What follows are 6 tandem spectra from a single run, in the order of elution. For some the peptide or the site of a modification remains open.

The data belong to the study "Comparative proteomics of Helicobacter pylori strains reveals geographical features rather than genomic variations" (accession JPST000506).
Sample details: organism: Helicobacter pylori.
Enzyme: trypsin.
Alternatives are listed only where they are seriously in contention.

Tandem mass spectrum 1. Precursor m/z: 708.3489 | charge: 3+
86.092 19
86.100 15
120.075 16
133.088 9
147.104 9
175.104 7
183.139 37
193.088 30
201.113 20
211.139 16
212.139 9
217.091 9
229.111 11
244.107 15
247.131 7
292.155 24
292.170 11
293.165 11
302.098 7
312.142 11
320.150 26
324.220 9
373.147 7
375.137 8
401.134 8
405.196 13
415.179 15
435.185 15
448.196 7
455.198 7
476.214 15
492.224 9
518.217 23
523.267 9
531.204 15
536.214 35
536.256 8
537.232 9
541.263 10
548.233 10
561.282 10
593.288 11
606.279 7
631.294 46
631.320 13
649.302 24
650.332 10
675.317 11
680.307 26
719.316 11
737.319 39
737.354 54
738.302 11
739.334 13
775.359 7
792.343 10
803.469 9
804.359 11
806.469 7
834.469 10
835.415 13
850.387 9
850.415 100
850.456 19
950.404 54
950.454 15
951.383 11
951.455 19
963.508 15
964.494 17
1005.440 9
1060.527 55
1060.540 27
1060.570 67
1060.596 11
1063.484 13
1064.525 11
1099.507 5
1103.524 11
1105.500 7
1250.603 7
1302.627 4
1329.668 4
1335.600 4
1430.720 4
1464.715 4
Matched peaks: 405.196 is y3, 492.224 is y4, 593.288 is y5, 680.307 is y6, 737.354 is y7, 850.415 is y8, 963.508 is y9, 1060.570 is y10, 320.150 is b2, 435.185 is b3, 536.256 is b4, 649.302 is b5, 835.415 is b6, 950.404 is b7, 1063.484 is b8, 719.316 is y7-H2O, 518.217 is b4-H2O, 631.320 is b5-H2O, 193.088 is a1, 292.170 is a2, 324.220 is int IPI
ID: [Carbamidomethyl]-YVDTLWDIPIIGSTSTER, probability 70%

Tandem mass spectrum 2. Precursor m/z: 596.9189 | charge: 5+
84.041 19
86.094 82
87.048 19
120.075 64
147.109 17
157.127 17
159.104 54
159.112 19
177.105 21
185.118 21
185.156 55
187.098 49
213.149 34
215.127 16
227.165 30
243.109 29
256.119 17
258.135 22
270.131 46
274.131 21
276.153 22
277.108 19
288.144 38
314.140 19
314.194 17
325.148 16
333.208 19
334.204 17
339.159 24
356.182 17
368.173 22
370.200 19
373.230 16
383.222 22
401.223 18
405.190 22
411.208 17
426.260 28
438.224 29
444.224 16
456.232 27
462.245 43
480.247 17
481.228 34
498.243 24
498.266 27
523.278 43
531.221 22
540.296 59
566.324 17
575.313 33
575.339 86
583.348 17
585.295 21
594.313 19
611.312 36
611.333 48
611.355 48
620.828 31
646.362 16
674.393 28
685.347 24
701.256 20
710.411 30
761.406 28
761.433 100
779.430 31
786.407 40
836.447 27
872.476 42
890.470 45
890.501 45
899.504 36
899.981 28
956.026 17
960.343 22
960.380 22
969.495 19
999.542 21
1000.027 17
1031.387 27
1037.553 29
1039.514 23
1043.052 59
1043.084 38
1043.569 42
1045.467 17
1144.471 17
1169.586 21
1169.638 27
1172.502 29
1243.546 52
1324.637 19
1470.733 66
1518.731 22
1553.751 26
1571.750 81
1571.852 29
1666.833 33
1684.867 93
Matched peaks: 147.109 is y1, 276.153 is y2, 405.190 is y3, 646.362 is y5, 969.495 is y7, 1169.638 is y9, 585.295 is y9++, 620.828 is y10++, 685.347 is y11++, 1470.733 is y12, 1571.750 is y13, 786.407 is y13++, 1684.867 is y14, 899.504 is y15++, 956.026 is y16++, 999.542 is y17++, 1043.052 is y18++, 426.260 is b4, 540.296 is b5, 611.355 is b6, 710.411 is b7, 258.135 is y2-H2O, 1553.751 is y13-H2O, 1666.833 is y14-H2O, 890.470 is y15-H2O++, 523.278 is b5-NH3, 594.313 is b6-NH3, 779.430 is b8-H2O, 157.127 is a2, 583.348 is a6, 314.140 is int QNA, 84.041 is immonium E-H2O, 86.094 is immonium L/I, 1043.569 is y18++ M+1
ID: IALQNAVSVSSLLLTTEATVH[Carbamidomethyl]EIKEEK, probability 55%; alternatively IALQNAVSVSSLLLTTEATVHE[Carbamidomethyl]IKEEK, probability 10%; alternatively IALQNAVSVSSLLLTTEATVHEIK[Carbamidomethyl]EEK, probability 5%

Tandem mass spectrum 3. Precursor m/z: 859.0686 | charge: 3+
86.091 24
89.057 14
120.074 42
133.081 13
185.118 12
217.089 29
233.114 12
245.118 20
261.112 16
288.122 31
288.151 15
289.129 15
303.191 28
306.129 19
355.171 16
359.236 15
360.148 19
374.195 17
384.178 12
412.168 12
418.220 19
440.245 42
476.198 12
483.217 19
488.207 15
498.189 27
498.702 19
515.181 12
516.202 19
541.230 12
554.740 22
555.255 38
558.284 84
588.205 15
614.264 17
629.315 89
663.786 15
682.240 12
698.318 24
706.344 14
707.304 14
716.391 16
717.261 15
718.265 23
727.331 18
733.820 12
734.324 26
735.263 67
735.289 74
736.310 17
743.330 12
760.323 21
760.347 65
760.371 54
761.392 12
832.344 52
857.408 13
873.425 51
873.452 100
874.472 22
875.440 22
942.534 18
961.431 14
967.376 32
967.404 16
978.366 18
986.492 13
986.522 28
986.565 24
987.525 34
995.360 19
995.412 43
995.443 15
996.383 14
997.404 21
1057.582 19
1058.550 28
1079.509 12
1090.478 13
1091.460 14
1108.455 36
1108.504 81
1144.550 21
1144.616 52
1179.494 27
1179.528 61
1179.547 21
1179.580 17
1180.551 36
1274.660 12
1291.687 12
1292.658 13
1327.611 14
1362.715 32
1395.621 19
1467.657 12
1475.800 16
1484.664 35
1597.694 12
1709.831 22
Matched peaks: 303.191 is y3, 418.220 is y4, 734.324 is y7, 245.118 is b2, 360.148 is b3, 735.289 is b7, 832.344 is b8, 995.412 is b9, 1108.504 is b10, 1179.528 is b11, 516.202 is b5-H2O, 717.261 is b7-H2O, 718.265 is b7-NH3, 978.366 is b9-NH3, 1090.478 is b10-H2O, 1091.460 is b10-NH3, 707.304 is a7, 967.404 is a9
ID: FPDSSSNPYLAFAAILM[Oxidation]AGM[Carbamidomethyl]DGVK, probability 30%

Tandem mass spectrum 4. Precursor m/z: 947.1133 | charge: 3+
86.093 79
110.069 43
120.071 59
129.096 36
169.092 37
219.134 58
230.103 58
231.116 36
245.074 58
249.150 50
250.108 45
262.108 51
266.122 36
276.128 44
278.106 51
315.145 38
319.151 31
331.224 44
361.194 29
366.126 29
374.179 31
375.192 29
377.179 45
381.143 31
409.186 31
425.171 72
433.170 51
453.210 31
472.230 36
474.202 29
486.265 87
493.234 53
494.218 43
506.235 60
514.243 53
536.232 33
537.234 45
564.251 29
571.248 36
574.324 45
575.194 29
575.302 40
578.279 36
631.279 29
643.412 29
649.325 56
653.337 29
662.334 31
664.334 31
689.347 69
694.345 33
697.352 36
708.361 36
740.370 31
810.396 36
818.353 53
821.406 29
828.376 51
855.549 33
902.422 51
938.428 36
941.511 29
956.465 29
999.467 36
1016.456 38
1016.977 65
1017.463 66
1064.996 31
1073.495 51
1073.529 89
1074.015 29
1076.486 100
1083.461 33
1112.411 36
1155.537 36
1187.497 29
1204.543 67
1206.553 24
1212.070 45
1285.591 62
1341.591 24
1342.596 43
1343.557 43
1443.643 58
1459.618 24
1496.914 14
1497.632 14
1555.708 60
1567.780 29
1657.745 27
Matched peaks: 331.224 is y3, 574.324 is y5, 689.347 is y6, 474.202 is y8++, 1076.486 is y9, 1204.543 is y10, 1341.591 is y11, 902.422 is y15++, 1016.977 is y17++, 1073.495 is y18++, 1212.070 is y20++, 1285.591 is y21++, 694.345 is b6, 1187.497 is y10-NH3, 1064.996 is y18-NH3++, 938.428 is b16-NH3++, 377.179 is int TQF, 453.210 is int VN[Deamidated]TH, 110.069 is immonium H, 1017.463 is y17++ M+1, 1074.015 is y18++ M+1
ID: VGIFNYITQFVN[Deamidated]THQEEEDENALK, probability 55%; alternatively VGIFNYITQFVNTHQEEEDENALK via the M+1 peak, probability 25%; alternatively VGIFNYITQ[Deamidated]FVNTHQEEEDENALK, probability 15%

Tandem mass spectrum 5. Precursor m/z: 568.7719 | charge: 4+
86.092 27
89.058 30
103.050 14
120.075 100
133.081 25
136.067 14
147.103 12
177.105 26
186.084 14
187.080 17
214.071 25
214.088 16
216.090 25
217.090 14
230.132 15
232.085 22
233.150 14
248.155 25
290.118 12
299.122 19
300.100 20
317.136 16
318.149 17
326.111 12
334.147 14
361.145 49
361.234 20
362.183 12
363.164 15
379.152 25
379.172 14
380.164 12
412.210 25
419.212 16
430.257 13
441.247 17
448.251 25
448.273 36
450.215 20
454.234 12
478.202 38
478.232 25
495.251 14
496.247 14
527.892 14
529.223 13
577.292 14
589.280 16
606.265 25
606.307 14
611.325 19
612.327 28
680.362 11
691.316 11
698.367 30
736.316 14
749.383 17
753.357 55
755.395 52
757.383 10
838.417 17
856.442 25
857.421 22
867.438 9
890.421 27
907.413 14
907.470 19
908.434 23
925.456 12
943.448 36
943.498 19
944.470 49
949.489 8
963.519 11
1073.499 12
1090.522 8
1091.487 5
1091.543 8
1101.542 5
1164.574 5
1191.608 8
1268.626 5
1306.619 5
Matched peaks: 248.155 is y2, 361.234 is y3, 448.273 is y4, 611.325 is y5, 698.367 is y6, 755.395 is y7, 856.442 is y8, 943.498 is y9, 1090.522 is y10, 1191.608 is y11, 232.085 is b2, 379.152 is b3, 478.232 is b4, 606.307 is b5, 753.357 is b6, 430.257 is y4-H2O, 680.362 is y6-H2O, 838.417 is y8-H2O, 925.456 is y9-H2O, 1073.499 is y10-NH3, 214.088 is b2-H2O, 361.145 is b3-H2O, 589.280 is b5-NH3, 736.316 is b6-NH3, 949.489 is b8-H2O, 1164.574 is b10-H2O, 363.164 is int NTF, 1091.543 is y10 M+1
ID: [Carbamidomethyl]-SSFVQFLTNTFSTGSYSLTK, probability 70%

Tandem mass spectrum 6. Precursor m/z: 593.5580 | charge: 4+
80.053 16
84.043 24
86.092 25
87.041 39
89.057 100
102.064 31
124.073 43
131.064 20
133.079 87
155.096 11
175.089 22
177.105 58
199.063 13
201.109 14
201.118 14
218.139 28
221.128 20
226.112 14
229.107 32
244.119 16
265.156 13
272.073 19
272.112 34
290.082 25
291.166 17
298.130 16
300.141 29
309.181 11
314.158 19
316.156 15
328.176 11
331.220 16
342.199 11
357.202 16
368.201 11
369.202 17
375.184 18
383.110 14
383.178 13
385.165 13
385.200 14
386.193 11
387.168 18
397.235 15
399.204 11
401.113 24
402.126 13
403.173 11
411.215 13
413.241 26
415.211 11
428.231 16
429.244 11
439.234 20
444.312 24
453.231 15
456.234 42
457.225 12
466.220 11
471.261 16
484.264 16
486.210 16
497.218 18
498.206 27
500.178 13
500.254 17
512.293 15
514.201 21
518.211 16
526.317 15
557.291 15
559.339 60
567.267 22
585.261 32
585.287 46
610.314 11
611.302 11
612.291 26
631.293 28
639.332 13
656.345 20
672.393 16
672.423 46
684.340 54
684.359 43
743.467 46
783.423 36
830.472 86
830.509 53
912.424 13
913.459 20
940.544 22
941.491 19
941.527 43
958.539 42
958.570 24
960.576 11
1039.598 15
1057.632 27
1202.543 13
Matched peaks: 444.312 is y4, 559.339 is y5, 672.423 is y6, 743.467 is y7, 830.509 is y8, 958.570 is y9, 1057.632 is y10, 958.539 is y18++, 385.200 is b4, 456.234 is b5, 585.287 is b6, 684.359 is b7, 783.423 is b8, 201.118 is y2-NH3, 940.544 is y9-H2O, 941.527 is y9-NH3, 471.261 is y9-NH3++, 1039.598 is y10-H2O, 439.234 is b5-NH3, 567.267 is b6-H2O, 557.291 is a6, 342.199 is int IDL, 413.241 is int VLAE, 415.211 is int VVES, 457.225 is int EVVE, 84.043 is immonium E-H2O
ID: N[Deamidated]GVLAEVVESSDLVQSAIDLIAK, probability 95%
Molecular formula: C103H175N25O38
Mass error: -21.1 ppm